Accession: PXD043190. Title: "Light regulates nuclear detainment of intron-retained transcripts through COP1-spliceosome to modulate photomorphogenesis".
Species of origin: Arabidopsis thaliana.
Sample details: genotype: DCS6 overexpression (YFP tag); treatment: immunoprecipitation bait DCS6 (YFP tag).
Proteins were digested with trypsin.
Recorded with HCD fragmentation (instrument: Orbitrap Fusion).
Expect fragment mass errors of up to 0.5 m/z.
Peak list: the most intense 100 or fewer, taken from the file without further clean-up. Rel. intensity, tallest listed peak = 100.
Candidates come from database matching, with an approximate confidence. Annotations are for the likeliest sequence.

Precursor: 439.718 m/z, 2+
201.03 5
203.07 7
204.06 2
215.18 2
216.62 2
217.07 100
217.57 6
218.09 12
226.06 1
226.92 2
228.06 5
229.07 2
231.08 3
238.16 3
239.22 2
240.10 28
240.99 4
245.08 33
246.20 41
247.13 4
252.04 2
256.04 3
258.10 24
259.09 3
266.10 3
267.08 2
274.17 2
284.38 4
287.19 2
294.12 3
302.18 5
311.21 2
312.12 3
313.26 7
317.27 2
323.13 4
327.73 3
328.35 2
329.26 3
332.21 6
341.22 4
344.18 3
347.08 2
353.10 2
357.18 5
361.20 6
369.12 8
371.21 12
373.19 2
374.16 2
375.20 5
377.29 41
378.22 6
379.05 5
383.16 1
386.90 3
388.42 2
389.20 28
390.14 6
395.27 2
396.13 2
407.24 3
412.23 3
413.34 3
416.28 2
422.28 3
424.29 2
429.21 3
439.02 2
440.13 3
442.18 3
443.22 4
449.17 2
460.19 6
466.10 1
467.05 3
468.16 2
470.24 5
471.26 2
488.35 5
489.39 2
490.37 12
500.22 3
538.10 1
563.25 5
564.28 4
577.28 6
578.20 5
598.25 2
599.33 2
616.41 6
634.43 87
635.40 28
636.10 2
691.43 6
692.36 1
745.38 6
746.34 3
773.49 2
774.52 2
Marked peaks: 246.20 [y2 +VK] | 377.29 [y3 +M] | 490.37 [y4 +I] | 634.43 [y6 +GS] | 245.08 [b2 +DE] | 302.18 [b3 +G] | 389.20 [b4 +S] | 616.41 [y6-H2O] | 371.21 [b4-H2O] | 217.07 [a2] | 378.22 [y3 isotope] | 390.14 [b4 isotope] | 635.40 [y6 isotope]
Top candidate: DEGSIMVK, 95%
Theoretical neutral mass: 877.4215 Da | Matched intensity: 55% | Cleavages seen: 5 of 7 | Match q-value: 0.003 | Residues whose order the peaks leave open: D1-E2, V7-K8